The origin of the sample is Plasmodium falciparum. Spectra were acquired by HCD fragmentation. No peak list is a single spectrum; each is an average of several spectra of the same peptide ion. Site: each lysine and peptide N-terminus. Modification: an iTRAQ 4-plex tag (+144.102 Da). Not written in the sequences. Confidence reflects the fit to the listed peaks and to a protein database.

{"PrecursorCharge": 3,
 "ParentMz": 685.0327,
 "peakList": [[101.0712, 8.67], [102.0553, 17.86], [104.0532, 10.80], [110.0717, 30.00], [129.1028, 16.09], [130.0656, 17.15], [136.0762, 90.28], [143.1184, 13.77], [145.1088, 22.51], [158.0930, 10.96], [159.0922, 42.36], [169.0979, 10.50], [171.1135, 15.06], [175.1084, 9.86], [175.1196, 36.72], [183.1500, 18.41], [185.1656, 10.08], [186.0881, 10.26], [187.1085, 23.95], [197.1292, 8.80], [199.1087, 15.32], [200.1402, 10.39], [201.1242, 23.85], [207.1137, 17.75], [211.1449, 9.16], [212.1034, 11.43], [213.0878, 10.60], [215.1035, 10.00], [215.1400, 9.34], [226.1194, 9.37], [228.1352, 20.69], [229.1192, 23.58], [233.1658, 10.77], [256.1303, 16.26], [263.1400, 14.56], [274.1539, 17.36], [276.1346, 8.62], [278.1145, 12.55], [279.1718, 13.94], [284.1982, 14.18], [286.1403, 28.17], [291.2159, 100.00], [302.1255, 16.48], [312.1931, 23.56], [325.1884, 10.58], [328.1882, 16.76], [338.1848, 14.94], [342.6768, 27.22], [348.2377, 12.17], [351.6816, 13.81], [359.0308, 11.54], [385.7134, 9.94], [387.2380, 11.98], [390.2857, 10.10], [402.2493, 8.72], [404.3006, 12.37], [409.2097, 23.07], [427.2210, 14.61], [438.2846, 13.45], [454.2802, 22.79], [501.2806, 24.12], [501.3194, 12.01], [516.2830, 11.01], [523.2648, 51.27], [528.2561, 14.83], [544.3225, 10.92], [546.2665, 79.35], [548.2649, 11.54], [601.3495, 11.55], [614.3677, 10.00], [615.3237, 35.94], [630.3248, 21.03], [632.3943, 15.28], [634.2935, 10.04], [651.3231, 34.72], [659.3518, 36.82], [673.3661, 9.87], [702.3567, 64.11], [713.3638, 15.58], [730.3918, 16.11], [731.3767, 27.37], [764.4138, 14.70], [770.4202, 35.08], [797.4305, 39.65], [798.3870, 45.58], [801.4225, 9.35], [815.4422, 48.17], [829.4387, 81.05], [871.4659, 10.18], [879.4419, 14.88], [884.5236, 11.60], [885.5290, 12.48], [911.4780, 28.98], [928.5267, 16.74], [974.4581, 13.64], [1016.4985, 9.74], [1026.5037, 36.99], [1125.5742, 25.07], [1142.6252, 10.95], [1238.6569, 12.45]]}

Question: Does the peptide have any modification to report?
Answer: No, none to report.

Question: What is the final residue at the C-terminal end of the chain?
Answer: R (arginine).

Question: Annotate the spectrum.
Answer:
m/z 101.0712: imm. Q
m/z 102.0553: imm. E
m/z 136.0762: imm. Y
m/z 145.1088: cleaved tag
m/z 158.0930: y1-NH3
m/z 175.1196: y1
m/z 274.1539: b1
m/z 328.1882: IVD internal
m/z 338.1848: y2
m/z 387.2380: b2
m/z 501.2806: b3
m/z 523.2648: y4
m/z 615.3237: b4
m/z 634.2935: y5-NH3
m/z 651.3231: y5
m/z 702.3567: b5
m/z 797.4305: b6-H2O
m/z 798.3870: y6
m/z 815.4422: b6
m/z 911.4780: y7
m/z 928.5267: b7
m/z 1026.5037: y8
m/z 1125.5742: y9
m/z 1142.6252: b9
m/z 1238.6569: y10

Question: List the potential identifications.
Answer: EINNSIIVDLFQGQYR [99%]

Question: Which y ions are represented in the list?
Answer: y1, y2, y4, y5, y6, y7, y8, y9 and y10.

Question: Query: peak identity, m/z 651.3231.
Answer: The peak at m/z 651.3231 is the ion y5, which here means the last 5 residues (QGQYR), charge 1+.